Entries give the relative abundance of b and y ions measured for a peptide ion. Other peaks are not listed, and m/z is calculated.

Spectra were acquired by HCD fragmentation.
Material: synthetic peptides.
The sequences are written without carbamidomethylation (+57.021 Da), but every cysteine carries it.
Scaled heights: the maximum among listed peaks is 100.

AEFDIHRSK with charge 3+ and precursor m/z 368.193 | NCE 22
mass=201.09, height=16 b(2)
mass=264.16, height=2 y(4)^2
mass=320.70, height=17 y(5)^2
mass=378.21, height=7 y(6)^2
mass=390.25, height=3 y(3)
mass=451.75, height=100 y(7)^2
mass=516.27, height=33 y(8)^2
mass=527.30, height=8 y(4)
mass=640.39, height=4 y(5)
mass=755.42, height=3 y(6)

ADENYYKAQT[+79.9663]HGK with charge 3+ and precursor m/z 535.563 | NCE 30
mass=147.11, height=26 y(1)
mass=187.07, height=98 b(2)
mass=204.13, height=28 y(2)
mass=316.11, height=11 b(3)
mass=341.19, height=22 y(3)
mass=425.20, height=10 y(7)^2
mass=506.73, height=45 y(8)^2
mass=588.27, height=64 y(9)^2
mass=645.29, height=58 y(10)^2
mass=709.81, height=100 y(11)^2
mass=721.30, height=34 y(6)
mass=767.32, height=88 y(12)^2
mass=849.40, height=16 y(7)
mass=1012.46, height=17 y(8)

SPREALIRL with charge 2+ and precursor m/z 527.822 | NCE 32
mass=185.09, height=12 b(2)
mass=288.20, height=13 y(2)
mass=327.68, height=3 b(6)^2
mass=341.19, height=15 b(3)
mass=401.29, height=12 y(3)
mass=435.78, height=27 y(7)^2
mass=462.27, height=100 b(8)^2
mass=470.24, height=14 b(4)
mass=484.31, height=26 y(8)^2
mass=514.37, height=15 y(4)
mass=541.27, height=19 b(5)
mass=585.41, height=37 y(5)
mass=654.36, height=92 b(6)
mass=714.45, height=67 y(6)
mass=767.44, height=76 b(7)

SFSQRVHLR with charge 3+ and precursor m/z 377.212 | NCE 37
mass=175.12, height=100 y(1)
mass=213.13, height=9 y(3)^2
mass=235.11, height=8 b(2)
mass=262.67, height=2 y(4)^2
mass=288.20, height=28 y(2)
mass=340.72, height=8 y(5)^2
mass=404.75, height=11 y(6)^2
mass=425.26, height=40 y(3)
mass=448.26, height=99 y(7)^2
mass=521.80, height=17 y(8)^2
mass=524.33, height=38 y(4)

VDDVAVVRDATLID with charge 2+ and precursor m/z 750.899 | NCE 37
mass=134.04, height=4 y(1)
mass=215.10, height=33 b(2)
mass=247.13, height=30 y(2)
mass=330.13, height=100 b(3)
mass=429.20, height=9 b(4)
mass=500.24, height=15 b(5)
mass=599.30, height=6 b(6)
mass=803.43, height=10 y(7)
mass=854.47, height=5 b(8)
mass=902.49, height=25 y(8)
mass=969.50, height=11 b(9)
mass=1001.56, height=26 y(9)
mass=1040.54, height=15 b(10)
mass=1072.60, height=47 y(10)
mass=1141.58, height=35 b(11)
mass=1171.67, height=6 y(11)
mass=1254.67, height=33 b(12)
mass=1286.70, height=7 y(12)
mass=1401.72, height=4 y(13)